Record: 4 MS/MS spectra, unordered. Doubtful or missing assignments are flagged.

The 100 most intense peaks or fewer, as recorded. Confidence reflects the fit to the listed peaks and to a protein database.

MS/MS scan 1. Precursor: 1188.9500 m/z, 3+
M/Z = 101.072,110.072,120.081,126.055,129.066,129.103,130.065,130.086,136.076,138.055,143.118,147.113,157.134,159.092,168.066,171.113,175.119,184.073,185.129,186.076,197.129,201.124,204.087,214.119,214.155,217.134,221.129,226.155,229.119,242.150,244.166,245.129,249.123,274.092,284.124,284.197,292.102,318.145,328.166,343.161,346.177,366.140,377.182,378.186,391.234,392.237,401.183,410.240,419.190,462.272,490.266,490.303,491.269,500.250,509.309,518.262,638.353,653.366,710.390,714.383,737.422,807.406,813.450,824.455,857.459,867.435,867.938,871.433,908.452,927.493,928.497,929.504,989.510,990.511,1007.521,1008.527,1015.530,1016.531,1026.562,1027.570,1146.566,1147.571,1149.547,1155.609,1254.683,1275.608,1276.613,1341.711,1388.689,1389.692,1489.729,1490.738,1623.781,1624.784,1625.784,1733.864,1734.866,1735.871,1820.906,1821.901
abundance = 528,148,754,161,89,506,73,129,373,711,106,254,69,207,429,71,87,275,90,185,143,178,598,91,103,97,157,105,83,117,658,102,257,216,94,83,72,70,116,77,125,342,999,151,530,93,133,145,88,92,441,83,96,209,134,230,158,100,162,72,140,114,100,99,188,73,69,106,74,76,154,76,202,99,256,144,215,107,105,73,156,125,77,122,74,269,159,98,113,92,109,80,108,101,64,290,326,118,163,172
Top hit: TFQIPGYTVPVVNVEVSPFTIEMSAFGYVFPK via the M+1 peak (fairly confident, 85%)
Fragment assignments: b3 = 377.182, imm(F) = 120.081, y2 = 244.166, y3 = 391.234, imm(Q) = 101.072, y1-18 = 129.103, b4 = 490.266, imm(Y) = 136.076, y15 iso1 = 1734.866, y15 = 1733.864, y11 = 1275.608, b2 = 249.123, b9 = 1007.521, y1 = 147.113, internal-PGYTV = 518.262, y9 = 1015.530, b9-18 = 989.510, y7 = 857.459, internal-TV = 201.124, y16 iso1 = 1821.901, y16 = 1820.906, y6 = 710.390, y11 iso1 = 1276.613, internal-PVVNVE = 638.353, a2 = 221.129, y10 = 1146.566, y8 = 928.497, b3 iso1 = 378.186, internal-PVVN = 410.240, b9 iso1 = 1008.527, internal-VP = 197.129, internal-PVVNV = 509.309, y1-17 = 130.086, y10 iso1 = 1147.571, internal-PFT = 346.177, y15 iso2 = 1735.871, internal-QI = 242.150, internal-PFT-18 = 328.166, b7 = 807.406, y12 = 1388.689, y13 = 1489.729, y9 iso1 = 1016.531, y2-18 = 226.155, internal-QI-28 = 214.155, internal-PF = 245.129, y5 = 653.366, b9-18 iso1 = 990.511, internal-PF-28 = 217.134, b4 iso1 = 491.269, y3 iso1 = 392.237, a4 = 462.272, y12 iso1 = 1389.692, internal-VN = 214.119, internal-PGYT = 419.190, internal-VE = 229.119, y4 = 490.303, y13 iso1 = 1490.738, internal-NVE = 343.161, y8 iso1 = 929.504, b8 = 908.452, y15(2+) = 867.435, internal-PGY = 318.145, y15(2+) iso1 = 867.938

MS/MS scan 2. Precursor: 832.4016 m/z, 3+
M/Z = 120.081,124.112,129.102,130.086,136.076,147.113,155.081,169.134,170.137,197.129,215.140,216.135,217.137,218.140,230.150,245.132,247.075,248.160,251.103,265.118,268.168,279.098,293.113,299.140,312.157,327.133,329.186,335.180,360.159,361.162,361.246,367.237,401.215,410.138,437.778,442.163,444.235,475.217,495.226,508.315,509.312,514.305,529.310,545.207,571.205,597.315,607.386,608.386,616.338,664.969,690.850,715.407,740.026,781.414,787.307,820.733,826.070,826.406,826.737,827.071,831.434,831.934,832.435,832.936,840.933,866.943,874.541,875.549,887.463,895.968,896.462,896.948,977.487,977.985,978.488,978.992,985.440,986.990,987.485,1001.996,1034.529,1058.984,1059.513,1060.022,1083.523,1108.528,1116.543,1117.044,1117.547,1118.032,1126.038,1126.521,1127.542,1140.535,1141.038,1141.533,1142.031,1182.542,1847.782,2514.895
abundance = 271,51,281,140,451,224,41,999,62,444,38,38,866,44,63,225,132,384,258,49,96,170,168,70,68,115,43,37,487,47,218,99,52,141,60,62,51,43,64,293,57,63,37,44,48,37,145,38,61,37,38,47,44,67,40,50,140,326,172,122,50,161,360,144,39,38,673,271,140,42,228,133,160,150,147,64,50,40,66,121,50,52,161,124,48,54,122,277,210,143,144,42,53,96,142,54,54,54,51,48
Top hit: IMDYYETN[Deamidated]SQC[Carbamidomethyl]SKPGIVFITK (leaning, 65%) or IMDYYETNSQ[Deamidated]C[Carbamidomethyl]SKPGIVFITK (doubtful, 30%)
The fragments leave the site open.
Fragment assignments (first sequence): a2 = 217.137, y8 = 874.541, b3 = 360.159, imm(Y) = 136.076, internal-IT-18 = 197.129, y2 = 248.160, parent-18(3+) = 826.406, y4 = 508.315, y1-18 = 129.102, y19-18(2+) = 1117.044, imm(F) = 120.081, y8 iso1 = 875.549, internal-DY-28 = 251.103, y16-18(2+) = 896.462, b2 = 245.132, y1 = 147.113, y3 = 361.246, y19-18(2+) iso1 = 1117.547, parent-18(3+) iso1 = 826.737, internal-DY = 279.098, internal-YE = 293.113, y18-18(2+) = 1059.513, y5 = 607.386, y19(2+) = 1126.038, internal-MDY = 410.138, y1-17 = 130.086, y16-17(2+) = 896.948, internal-MD = 247.075, y18-18(2+) iso1 = 1060.022, parent-18(3+) iso2 = 827.071, internal-YY = 327.133, internal-PGIV = 367.237, internal-PGI = 268.168, internal-YY-28 = 299.140, y14-18(2+) = 781.414, y17(2+) iso1 = 987.485, internal-PGIVF = 514.305, y2-18 = 230.150, internal-DYY = 442.163, y8(2+) = 437.778, y20-18(2+) = 1182.542, b18-18(2+) = 1058.984, b17-18(2+) = 985.440, internal-YE-28 = 265.118, internal-DYYE = 571.205, b3 iso1 = 361.162, a2 iso1 = 218.140, internal-PG = 155.081, y17(2+) = 986.990, y15(2+) = 840.933, internal-IT = 215.140, internal-SK = 216.135, y5 iso1 = 608.386

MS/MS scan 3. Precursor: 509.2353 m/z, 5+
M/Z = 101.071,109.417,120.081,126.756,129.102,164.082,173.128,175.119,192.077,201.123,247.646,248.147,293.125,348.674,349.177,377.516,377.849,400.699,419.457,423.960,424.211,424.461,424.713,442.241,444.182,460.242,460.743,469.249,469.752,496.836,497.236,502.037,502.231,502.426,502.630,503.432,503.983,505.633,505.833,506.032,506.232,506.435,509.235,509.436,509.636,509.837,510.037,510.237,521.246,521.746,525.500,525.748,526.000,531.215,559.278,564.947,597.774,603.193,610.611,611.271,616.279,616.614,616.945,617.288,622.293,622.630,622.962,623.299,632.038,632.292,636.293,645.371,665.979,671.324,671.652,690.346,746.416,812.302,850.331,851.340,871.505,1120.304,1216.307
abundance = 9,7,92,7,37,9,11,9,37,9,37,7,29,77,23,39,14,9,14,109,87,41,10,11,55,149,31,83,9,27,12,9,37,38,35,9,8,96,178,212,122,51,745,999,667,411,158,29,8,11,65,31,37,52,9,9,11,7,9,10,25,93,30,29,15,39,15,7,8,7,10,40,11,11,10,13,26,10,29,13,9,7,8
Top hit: RGDDSFGDKYRDRYDSDRYR (fairly confident, 90%)
Fragment assignments: parent(5+) iso1 = 509.436, parent(5+) = 509.235, parent(5+) iso2 = 509.636, parent(5+) iso3 = 509.837, parent-17(5+) iso1 = 506.032, parent-17(5+) = 505.833, parent-17(5+) iso2 = 506.232, parent-18(5+) = 505.633, imm(F) = 120.081, y5(2+) = 348.674, b4 = 444.182, b5 = 531.215, parent-17(5+) iso3 = 506.435, y8(3+) = 377.516, y3(2+) = 247.646, b8 = 850.331, b15(3+) = 616.279, y5(2+) iso1 = 349.177, y14(3+) = 622.293, y8(3+) iso1 = 377.849, b8 iso1 = 851.340, parent(4+) = 636.293, y1 = 175.119, y12(3+) = 564.947, y3(2+) iso1 = 248.147

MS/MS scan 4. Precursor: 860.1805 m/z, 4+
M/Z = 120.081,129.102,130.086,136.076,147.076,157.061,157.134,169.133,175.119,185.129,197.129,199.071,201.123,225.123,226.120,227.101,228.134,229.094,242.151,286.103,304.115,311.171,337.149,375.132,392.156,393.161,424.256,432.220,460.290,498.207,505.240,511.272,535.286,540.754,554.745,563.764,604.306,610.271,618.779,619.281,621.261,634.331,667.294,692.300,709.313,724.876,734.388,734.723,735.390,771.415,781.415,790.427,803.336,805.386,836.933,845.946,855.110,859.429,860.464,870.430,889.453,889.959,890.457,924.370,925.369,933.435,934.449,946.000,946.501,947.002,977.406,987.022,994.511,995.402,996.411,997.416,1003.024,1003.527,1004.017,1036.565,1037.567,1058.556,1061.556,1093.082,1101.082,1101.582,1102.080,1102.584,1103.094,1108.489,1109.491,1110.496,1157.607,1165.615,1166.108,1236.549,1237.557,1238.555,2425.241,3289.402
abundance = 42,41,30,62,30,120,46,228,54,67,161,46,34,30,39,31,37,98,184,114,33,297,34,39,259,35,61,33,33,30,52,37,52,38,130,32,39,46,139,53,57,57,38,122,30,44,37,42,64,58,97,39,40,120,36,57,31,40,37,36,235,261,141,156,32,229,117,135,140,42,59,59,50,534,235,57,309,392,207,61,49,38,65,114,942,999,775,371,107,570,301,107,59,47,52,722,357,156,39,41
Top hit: SSEPEHQEALQPVNLSELESIVTERPQFSR via the M+1 peak (fairly confident, 90%)
Fragment assignments: y19(2+) iso1 = 1101.582, y19(2+) = 1101.082, y19(2+) iso2 = 1102.080, b11 = 1236.549, b10 = 1108.489, b9 = 995.402, y17(2+) iso1 = 1003.527, y19(2+) iso3 = 1102.584, b11 iso1 = 1237.557, y17(2+) = 1003.024, b10 iso1 = 1109.491, internal-PVN = 311.171, y15(2+) iso1 = 889.959, y15(2+) = 889.453, b9 iso1 = 996.411, internal-PV-28 = 169.133, internal-LQ = 242.151, internal-PV = 197.129, b8 = 924.370, b11 iso2 = 1238.555, y15(2+) iso2 = 890.457, y16(2+) iso1 = 946.501, b11(2+) = 618.779, y16(2+) = 946.000, b10(2+) = 554.745, internal-PEHQEA = 692.300, b2-18 = 157.061, b3-18 = 286.103, b10 iso2 = 1110.496, y13(2+) = 781.415, internal-AL = 185.129, internal-PVNL = 424.256, b9-18 = 977.406, internal-PEHQE = 621.261, b9 iso2 = 997.416, y14(2+) = 845.946, y5 = 634.331, y1 = 175.119, b11(2+) iso1 = 619.281, y17-17(2+) = 994.511, b11-17(2+) = 610.271, internal-AL-28 = 157.134, y12(2+) = 724.876, y19(3+) iso1 = 734.723, imm(F) = 120.081, y16(2+) iso2 = 947.002, y21-17 = 2425.241, y6 = 790.427, internal-QP = 226.120, y19(3+) = 734.388, internal-NL = 228.134, y14-18(2+) = 836.933, internal-LS = 201.123, b3 = 304.115, b8 iso1 = 925.369, internal-EP = 227.101, b9(2+) = 498.207, a2 = 147.076

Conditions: The sample was obtained from Homo sapiens. Proteins were digested with trypsin. Acquired with HCD fragmentation.